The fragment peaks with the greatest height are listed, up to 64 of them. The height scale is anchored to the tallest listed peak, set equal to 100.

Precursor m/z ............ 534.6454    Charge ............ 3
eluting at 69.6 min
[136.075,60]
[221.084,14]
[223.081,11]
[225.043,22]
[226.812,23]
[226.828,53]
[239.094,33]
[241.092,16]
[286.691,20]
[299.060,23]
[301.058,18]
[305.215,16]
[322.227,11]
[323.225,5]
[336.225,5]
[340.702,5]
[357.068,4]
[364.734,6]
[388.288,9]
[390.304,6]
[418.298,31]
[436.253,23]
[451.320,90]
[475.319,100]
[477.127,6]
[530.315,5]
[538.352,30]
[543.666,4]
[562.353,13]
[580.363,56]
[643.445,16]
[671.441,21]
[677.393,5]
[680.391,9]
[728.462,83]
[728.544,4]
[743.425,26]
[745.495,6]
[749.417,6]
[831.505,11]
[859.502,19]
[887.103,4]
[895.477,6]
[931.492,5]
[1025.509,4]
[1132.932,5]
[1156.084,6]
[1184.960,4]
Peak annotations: Y immonium = 136.075, whole tag = 305.215, a1 = 390.304, b1 = 418.298, y1 = 451.320, b2 = 475.319, y2-H2O = 562.353, y2 = 580.363, a4 = 643.445, b4 = 671.441, b5 = 728.462, y3 = 743.425, a6 = 831.505, b6 = 859.502, y5 = 931.492
Leading candidate: [TMTpro]-LGPVGMYEK[TMTpro], probability 99%
Chemical formula: C61[13C]14H122N12[15N]4O19S
Precursor mass error: -0.0 ppm
Bonds covered: 7 of 8
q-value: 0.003
Source protein: UDP-N-acetylenolpyruvoylglucosamine reductase (murB, P61433)
Residues whose order the peaks leave open: P3-V4

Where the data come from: The sample material stems from Bdellovibrio bacteriovorus HD100. Sample conditions: strain: HD100 and K-12 MG1655; material: cell pellet; genotype: wild type; medium: Ca/HEPES buffer. Enzyme: trypsin. Instrument = Orbitrap Fusion Lumos.